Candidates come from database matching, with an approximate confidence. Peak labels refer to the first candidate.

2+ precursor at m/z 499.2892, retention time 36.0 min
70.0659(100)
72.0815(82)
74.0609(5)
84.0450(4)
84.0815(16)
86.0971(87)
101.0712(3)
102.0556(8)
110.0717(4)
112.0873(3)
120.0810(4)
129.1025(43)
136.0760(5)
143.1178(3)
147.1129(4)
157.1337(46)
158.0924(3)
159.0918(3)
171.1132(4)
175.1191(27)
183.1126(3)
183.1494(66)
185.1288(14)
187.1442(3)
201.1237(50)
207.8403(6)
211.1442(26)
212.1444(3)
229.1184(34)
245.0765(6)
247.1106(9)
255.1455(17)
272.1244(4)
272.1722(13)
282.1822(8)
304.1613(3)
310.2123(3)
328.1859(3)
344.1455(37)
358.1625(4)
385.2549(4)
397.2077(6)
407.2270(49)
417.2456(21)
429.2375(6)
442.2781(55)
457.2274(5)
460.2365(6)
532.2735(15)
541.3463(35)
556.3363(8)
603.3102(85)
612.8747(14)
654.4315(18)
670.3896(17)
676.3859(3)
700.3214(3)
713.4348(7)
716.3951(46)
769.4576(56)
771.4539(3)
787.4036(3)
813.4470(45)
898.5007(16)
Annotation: y1 +R 175.1191; y2 +E 304.1613; y3 +I 417.2456; y4 +D 532.2735; y5 +A 603.3102; y6 +L 716.3951; y7 +P 813.4470; y7++ 407.2270; b2 +AL 185.1288; b3 +P 282.1822; y1-NH3 158.0924; a2 157.1337; internal-LP-CO 183.1494; internal-DI-CO 201.1237; internal-LP 211.1442; internal-DI 229.1184; internal-DIE 358.1625; internal-PLAD 397.2077; immonium P 70.0659; immonium E-H2O 84.0450; immonium L/I 86.0971; immonium E 102.0556; immonium R-NH3 112.0873
Sequence: ALPLADIER
Probability: 0.99
Modifications: none
Elemental formula: C44H76N12O14
Theoretical neutral mass: 996.5604 Da
Share of listed intensity explained: 58%
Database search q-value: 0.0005
Measured neutral mass: 996.564 Da

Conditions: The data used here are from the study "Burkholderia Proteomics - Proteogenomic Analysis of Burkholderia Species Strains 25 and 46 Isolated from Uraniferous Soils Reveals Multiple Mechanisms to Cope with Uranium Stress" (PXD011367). The specimen is from Burkholderia sp. H5.7(2011). Sample details: strain: SRS-46; genome: SAMN08567954; material: cells; treatment: untreated (no uranium); dose: 0 µM uranium; time: 1 day; medium: 4 M medium with 0.04% yeast extract. Protease for the digest: trypsin. Tandem mass spectra were obtained on Q Exactive.